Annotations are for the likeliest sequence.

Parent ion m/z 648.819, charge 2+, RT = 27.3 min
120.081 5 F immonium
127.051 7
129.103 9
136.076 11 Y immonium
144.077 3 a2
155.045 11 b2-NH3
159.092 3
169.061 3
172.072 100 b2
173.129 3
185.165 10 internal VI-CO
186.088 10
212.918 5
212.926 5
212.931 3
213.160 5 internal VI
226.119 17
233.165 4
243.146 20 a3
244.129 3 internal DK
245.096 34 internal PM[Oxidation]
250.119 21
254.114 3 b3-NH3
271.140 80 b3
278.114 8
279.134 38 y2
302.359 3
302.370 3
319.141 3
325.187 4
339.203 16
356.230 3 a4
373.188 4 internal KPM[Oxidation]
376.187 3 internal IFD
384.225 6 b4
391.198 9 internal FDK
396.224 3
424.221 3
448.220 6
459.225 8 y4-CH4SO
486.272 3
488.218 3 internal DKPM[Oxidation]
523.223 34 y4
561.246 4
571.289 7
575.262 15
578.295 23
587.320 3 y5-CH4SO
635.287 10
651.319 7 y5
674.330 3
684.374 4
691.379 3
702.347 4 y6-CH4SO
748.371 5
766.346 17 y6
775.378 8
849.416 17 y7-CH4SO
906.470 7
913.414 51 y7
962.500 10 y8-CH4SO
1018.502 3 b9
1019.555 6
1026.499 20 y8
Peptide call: GNVIFDKPM[Oxidation]PY (very high)
PTMs: oxidation on M9; Chemical formula: C60H89N13O17S; Theoretical neutral mass: 1295.6220 Da; Explained intensity: 69%; Bonds covered: 7 of 10; Specificity: one end was not made by the enzyme

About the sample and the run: Biological source: Legionella pneumophila. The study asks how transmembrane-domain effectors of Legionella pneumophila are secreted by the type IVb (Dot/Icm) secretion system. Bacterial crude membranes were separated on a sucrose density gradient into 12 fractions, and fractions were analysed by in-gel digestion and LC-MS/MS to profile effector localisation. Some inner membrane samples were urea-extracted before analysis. Digestion protease: trypsin. Tandem mass spectra were obtained on Q Exactive by means of HCD fragmentation.